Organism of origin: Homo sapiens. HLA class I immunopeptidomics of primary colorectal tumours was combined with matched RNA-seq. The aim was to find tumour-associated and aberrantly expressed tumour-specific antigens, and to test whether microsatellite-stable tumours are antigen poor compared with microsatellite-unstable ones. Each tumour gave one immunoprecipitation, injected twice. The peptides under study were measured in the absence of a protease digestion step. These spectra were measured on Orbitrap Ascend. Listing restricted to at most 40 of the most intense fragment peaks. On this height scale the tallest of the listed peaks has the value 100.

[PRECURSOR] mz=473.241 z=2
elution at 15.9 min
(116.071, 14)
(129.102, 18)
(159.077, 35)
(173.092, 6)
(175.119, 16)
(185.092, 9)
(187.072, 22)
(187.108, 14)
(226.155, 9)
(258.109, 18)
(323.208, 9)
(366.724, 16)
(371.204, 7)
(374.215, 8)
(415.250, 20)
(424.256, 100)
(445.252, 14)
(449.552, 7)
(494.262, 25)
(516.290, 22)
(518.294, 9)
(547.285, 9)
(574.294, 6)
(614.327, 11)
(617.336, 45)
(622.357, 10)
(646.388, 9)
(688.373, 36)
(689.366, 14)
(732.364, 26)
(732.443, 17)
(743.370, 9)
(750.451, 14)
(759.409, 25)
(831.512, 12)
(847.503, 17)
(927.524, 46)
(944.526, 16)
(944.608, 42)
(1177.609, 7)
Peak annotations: 175.119 (y1) | 374.215 (y3) | 445.252 (y4) | 516.290 (y5) | 617.336 (y6) | 688.373 (y7) | 759.409 (y8) | 187.072 (b2) | 258.109 (b3) | 371.204 (y8-H2O^2+) | 159.077 (a2)
Best hit: DAAATAAAQR
Reliability: 0.99
Modified residues: none; Formula: C37H64N14O15; Theoretical neutral mass: 944.4676 Da; Matched intensity: 32%; Species: Homo sapiens
Another precursor seems to contribute: VPKKPPPSP/2 at m/z 473.79, with 116.071 (y1) | 494.262 (y5) | 622.357 (y6) | 750.451 (y7) | 831.512 (b8) | 847.503 (y8)